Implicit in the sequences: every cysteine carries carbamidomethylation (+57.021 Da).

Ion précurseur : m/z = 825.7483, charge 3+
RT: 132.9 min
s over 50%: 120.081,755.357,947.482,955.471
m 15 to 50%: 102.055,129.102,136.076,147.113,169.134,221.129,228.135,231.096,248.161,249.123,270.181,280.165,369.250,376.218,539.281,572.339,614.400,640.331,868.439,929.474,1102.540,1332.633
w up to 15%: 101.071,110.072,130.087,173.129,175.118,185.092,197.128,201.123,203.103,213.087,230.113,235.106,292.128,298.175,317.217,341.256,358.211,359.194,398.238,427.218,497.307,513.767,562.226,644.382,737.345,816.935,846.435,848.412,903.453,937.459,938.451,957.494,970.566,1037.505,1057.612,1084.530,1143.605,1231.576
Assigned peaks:
147.113: y1+ +K
248.161: y2+ +T
376.218: y3+ +Q
539.281: y4+ +Y
640.331: y5+ +T
755.357: y6+ +D
868.439: y7+ +L
955.471: y8+ +S
1102.540: y9+ +F
1231.576: y10+ +E
1332.633: y11+ +T
270.181: b3+ +VGL
369.250: b4+ +V
497.307: b5+ +Q
644.382: b6+ +F
846.435: b8+ +SD
947.482: b9+ +T
1143.605: b11+ +PV
130.087: y1-NH3+
358.211: y3-H2O+
359.194: y3-NH3+
737.345: y6-H2O+
937.459: y8-H2O+
938.451: y8-NH3+
1084.530: y9-H2O+
929.474: b9-H2O+
129.102: a2+
341.256: a4+
169.134: internal PV-CO
173.129: internal VT-CO
197.128: internal PV
201.123: internal VT
203.103: internal TE-CO
213.087: internal TE-H2O
228.135: internal VQ
230.113: internal QT
231.096: internal TE
235.106: internal FS
280.165: internal TPV-H2O
292.128: internal YQ
298.175: internal TPV
398.238: internal GLVQ
427.218: internal PVTE
101.071: immonium Q
102.055: immonium E
120.081: immonium F
136.076: immonium Y
Match: VGLVQFSDTPVTEFSLDTYQTK 99%
Mods: none
Calculated mass: 2474.2217 Da
Mass error: +0.6 ppm
Backbone bonds with an ion: 17 of 21
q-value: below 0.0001
Protein: Collagen alpha-3(VI) chain (Col6a3, E9PWQ3)
Residues: 677-698
Protein's organism: Mus musculus
Order not fixed by the main ion series: V1-L3, S7-D8, P10-V11

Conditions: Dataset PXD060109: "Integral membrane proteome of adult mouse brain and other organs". The sample was prepared from Mus musculus. Sample conditions: genotype: wild type; material: spleen; extract: integral membrane fraction (carbonate-extracted); time: adult. Digestion of the proteins employed trypsin.